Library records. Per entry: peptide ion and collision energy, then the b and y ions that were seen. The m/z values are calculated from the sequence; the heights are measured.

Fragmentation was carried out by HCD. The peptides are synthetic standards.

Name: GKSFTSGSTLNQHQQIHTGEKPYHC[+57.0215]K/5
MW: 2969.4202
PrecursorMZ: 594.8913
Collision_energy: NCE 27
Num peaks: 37
147.113 75 y1
186.124 778 b2
273.156 88 b3
307.143 103 y2
352.663 155 y5(2+)
376.682 27 b8(2+)
419.533 31 y10(3+)
420.224 101 b4
444.202 27 y3
509.742 67 y8(2+)
521.272 66 b5
542.600 29 y13(3+)
560.266 215 y9(2+)
588.286 999 y14(3+)
607.266 40 y4
608.304 80 b6
617.975 78 b17(3+)
628.796 134 y10(2+)
630.972 42 y15(3+)
665.325 76 b7
668.987 766 y16(3+)
673.328 129 b13(2+)
685.338 43 y11(2+)
704.318 141 y5
706.681 367 y17(3+)
740.364 300 y18(3+)
749.367 69 y12(2+)
752.357 58 b8
769.375 297 y19(3+)
788.382 445 y20(3+)
788.728 531 b22(3+)
801.387 72 b15(2+)
813.396 65 y13(2+)
817.393 498 y21(3+)
851.075 552 y22(3+)
853.405 119 b9
881.926 46 y14(2+)

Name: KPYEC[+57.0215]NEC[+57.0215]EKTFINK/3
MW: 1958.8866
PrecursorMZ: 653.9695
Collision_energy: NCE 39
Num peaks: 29
147.113 531 y1
195.113 33 b3(2+)
226.155 292 b2
261.156 999 y2
261.158 999 y4(2+)
374.240 239 y3
389.218 142 b3
461.192 22 b7(2+)
518.261 139 b4
521.308 177 y4
622.356 272 y5
669.776 14 b10(2+)
678.292 110 b5
720.300 93 b11(2+)
721.824 41 y11(2+)
750.451 118 y6
786.345 28 y12(2+)
792.334 140 b6
793.834 16 b12(2+)
879.493 70 y7
921.377 161 b7
1039.524 85 y8
1081.408 66 b8
1168.567 35 y9
1210.450 184 b9
1282.610 34 y10
1338.545 24 b10
1442.640 32 y11
1571.683 22 y12

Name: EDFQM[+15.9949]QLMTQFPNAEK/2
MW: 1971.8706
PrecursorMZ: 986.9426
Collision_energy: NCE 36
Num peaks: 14
147.113 55 y1
245.077 165 b2
347.193 154 y3
392.145 24 b3
461.235 80 y4
520.204 58 b4
558.288 999 y5
667.239 55 b5
705.357 361 y6
833.415 29 y7
934.463 179 y8
1065.503 193 y9
1178.587 62 y10
1306.646 26 y11

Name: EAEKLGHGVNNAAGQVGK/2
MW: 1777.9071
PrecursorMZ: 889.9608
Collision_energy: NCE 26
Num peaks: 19
303.203 374 y3
488.283 201 y5
571.309 477 b5
725.400 438 y15(2+)
738.863 160 b15(2+)
765.389 524 b7
788.397 999 b16(2+)
789.921 130 y16(2+)
816.908 146 b17(2+)
825.440 162 y17(2+)
858.443 306 y9
921.479 326 b9
957.511 116 y10
1014.533 558 y11
1151.592 339 y12
1208.613 879 y13
1291.639 189 b13
1321.697 188 y14
1476.719 144 b15

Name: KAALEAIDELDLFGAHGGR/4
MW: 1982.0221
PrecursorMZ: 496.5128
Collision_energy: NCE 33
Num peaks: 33
175.119 50 y1
200.139 16 b2
213.614 91 y4(2+)
232.140 32 y2
249.133 35 y5(2+)
257.155 19 b5(2+)
271.176 64 b3
277.643 198 y6(2+)
289.162 240 y3
292.674 26 b6(2+)
348.186 9 y10(3+)
349.216 10 b7(2+)
351.178 579 y7(2+)
384.261 124 b4
407.720 323 y8(2+)
426.221 302 y4
465.233 608 y9(2+)
471.251 60 b9(2+)
497.258 284 y5
513.303 280 b5
521.775 361 y10(2+)
554.279 843 y6
584.340 999 b6
643.810 327 y12(2+)
697.424 148 b7
700.352 22 y13(2+)
701.348 588 y7
735.870 8 y14(2+)
812.451 146 b8
814.432 148 y8
929.459 167 y9
941.494 118 b9
1042.543 29 y10

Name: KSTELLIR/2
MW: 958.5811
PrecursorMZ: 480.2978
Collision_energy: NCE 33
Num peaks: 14
175.119 211 y1
216.134 67 b2
288.203 57 y2
317.182 9 b3
372.734 5 y6(2+)
401.287 104 y3
446.225 11 b4
514.371 231 y4
559.309 16 b5
643.414 167 y5
672.393 26 b6
744.461 450 y6
785.477 6 b7
831.493 999 y7

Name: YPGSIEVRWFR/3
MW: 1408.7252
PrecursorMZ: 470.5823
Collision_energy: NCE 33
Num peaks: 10
175.119 111 y1
261.123 18 b2
322.187 11 y2
382.222 184 y5(2+)
446.743 26 y6(2+)
503.285 41 y7(2+)
508.267 32 y3
546.801 142 y8(2+)
575.312 999 y9(2+)
623.838 685 y10(2+)